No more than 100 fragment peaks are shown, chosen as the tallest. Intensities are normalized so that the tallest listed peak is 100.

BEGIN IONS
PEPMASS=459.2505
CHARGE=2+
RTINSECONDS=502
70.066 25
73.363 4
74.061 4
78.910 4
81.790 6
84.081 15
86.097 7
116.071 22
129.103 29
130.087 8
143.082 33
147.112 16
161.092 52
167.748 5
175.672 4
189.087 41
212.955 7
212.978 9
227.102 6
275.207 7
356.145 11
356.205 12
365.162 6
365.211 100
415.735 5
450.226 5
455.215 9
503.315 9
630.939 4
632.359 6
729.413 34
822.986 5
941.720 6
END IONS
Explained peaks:
  70.066 imm P
  74.061 imm T
  84.081 imm K-NH3
  129.103 y1-H2O
  130.087 y1-NH3
  147.112 y1
  161.092 a2
  189.087 b2
  227.102 PE internal
  275.207 y2
  356.145 PEE internal
  356.205 y6-H2O++
  365.211 y6++
  415.735 y7++
  455.215 PEEV internal
  503.315 y4
  632.359 y5
  729.413 y6
What it could be: {"STPEEVKK": 0.99}
Chemical formula: C39H68N10O15
Precursor error: -0.1 ppm
Matched intensity: 75%
Protein: Cofilin-1 (CFL1, Q5E9F7)
Residues: 24-31
Taxon: Bos taurus
Observed mass: 916.486 Da

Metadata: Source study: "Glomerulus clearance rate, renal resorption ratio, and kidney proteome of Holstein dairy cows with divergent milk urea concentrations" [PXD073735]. The sample originates from Bos taurus. Experimental condition: strain: German Holstein; material: kidney cortex and medulla; medium: total mixed ration, 15% crude protein. Proteolysis: trypsin. Spectra from Q Exactive HF.